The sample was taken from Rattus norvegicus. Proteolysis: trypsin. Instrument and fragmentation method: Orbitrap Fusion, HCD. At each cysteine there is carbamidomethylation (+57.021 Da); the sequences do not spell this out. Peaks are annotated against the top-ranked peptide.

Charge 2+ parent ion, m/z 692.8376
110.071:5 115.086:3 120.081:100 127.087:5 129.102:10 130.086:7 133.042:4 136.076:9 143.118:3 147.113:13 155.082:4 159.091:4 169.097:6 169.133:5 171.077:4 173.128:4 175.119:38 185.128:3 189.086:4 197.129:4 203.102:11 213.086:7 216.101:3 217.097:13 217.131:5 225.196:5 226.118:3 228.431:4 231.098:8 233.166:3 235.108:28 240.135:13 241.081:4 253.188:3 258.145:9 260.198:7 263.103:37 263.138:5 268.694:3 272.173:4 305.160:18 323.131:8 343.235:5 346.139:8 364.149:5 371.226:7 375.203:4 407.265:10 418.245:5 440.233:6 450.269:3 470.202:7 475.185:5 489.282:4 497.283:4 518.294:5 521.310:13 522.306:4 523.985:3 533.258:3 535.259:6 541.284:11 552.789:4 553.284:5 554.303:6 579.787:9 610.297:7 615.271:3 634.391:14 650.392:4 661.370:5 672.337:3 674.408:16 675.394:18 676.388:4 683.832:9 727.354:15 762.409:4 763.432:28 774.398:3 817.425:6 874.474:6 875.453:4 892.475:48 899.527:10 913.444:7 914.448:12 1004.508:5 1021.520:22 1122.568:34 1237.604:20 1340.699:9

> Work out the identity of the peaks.
- y1, 147.113
- y2, 260.198
- y3, 407.265
- y4, 521.310
- y5, 634.391
- y6, 763.432
- y7, 892.475
- y8, 1021.520
- y9, 1122.568
- y10, 1237.604
- b2, 263.103
- b3, 364.149
- y1-H2O, 129.102
- y1-NH3, 130.086
- y7-H2O, 874.474
- y7-NH3, 875.453
- y9-H2O++, 552.789
- y10-H2O++, 610.297
- b3-H2O, 346.139
- b4-H2O, 475.185
- a2, 235.108
- precursor-H2O++, 683.832
- int(TE-CO), 203.102
- int(TE-H2O), 213.086
- int(TE), 231.098
- int(LNF), 375.203
- immonium F, 120.081

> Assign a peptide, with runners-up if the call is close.
FDTEEELNFLK (confidence 99%)

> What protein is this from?
C-type lectin domain family 2 member D2 (Clec2d2, A4KWA5), residues 150 to 160; it is shared, with other genes numbering 3.

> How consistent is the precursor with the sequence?
We calculate m/z 692.8352, so the error is +3.5 ppm.

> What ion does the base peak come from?
mz=120.081; ion=immonium F; description=the immonium ion of phenylalanine